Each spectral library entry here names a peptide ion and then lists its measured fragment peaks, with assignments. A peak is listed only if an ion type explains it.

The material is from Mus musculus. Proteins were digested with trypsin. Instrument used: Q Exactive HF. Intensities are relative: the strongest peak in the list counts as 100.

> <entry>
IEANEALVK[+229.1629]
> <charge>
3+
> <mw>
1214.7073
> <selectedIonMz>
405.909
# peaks
• 183.076 — 6.0 [int(EA-H2O)]
• 186.087 — 8.5 [int(AN)]
• 201.087 — 5.4 [int(EA)]
• 215.139 — 10.1 [a2+]
• 226.082 — 5.8 [int(NE-H2O)]
• 230.170 — 33.4 [intact tag]
• 243.134 — 17.0 [b2+]
• 244.093 — 15.3 [int(NE)]
• 297.119 — 14.0 [int(EAN-H2O)]
• 314.171 — 6.7 [b3+]
• 315.130 — 18.5 [int(EAN)]
• 359.248 — 3.3 [y1-NH3+]
• 376.275 — 100.0 [y1+]
• 428.214 — 5.3 [b4+]
• 444.172 — 4.6 [int(EANE)]
• 475.344 — 49.5 [y2+]
• 557.256 — 4.5 [b5+]
• 588.428 — 11.0 [y3+]
P(correct): 99%